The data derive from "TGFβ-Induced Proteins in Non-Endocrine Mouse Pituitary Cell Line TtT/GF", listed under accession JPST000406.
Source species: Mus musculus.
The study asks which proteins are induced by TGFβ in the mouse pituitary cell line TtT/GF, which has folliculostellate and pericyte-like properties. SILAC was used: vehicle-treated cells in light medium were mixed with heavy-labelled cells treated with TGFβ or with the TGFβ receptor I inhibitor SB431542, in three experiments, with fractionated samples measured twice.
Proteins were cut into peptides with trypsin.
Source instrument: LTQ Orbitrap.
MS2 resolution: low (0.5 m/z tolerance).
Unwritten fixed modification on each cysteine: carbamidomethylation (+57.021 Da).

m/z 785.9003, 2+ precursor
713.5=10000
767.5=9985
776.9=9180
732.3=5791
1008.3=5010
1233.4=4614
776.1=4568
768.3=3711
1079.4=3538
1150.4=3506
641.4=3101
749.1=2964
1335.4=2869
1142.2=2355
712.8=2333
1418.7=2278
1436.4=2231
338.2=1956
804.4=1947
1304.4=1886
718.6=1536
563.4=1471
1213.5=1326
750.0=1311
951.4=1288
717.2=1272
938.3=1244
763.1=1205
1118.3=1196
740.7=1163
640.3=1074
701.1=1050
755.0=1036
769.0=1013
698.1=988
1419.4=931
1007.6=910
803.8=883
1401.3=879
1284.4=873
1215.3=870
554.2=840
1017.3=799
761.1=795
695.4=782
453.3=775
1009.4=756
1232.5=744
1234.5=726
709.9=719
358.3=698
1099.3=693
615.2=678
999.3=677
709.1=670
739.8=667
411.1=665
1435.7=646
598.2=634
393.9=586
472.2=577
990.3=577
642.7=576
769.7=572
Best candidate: K[Label:13C(6)]TGQAAGFSYTDANK[Label:13C(6)] - confident, 99%
Modifications: a heavy SILAC label on K1 and a heavy SILAC label on K15; Formula: C55[13C]12H103N19O24; Error: +2.2 ppm; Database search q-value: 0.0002; Source protein: Cytochrome c, somatic (Cycs, P62897); Taxon: Mus musculus; Residues the ladder does not order: G3-Q4
Annotation:
- 338.2: y3 +ANK[Label:13C(6)]
- 453.3: y4 +D
- 554.2: y5 +T
- 717.2: y6 +Y
- 804.4: y7 +S
- 951.4: y8 +F
- 1008.3: y9 +G
- 1079.4: y10 +A
- 1150.4: y11 +A
- 1335.4: y13 +GQ
- 1436.4: y14 +T
- 718.6: y14++
- 563.4: b6
- 767.5: b8 +GF
- 1017.3: b10 +SY
- 1118.3: b11 +T
- 1233.4: b12 +D
- 1304.4: b13 +A
- 1418.7: b14 +N
- 990.3: y9-H2O
- 999.3: b10-H2O
- 776.9: precursor-H2O++
- 768.3: b8 M+1
- 1009.4: y9 M+1
- 1234.5: b12 M+1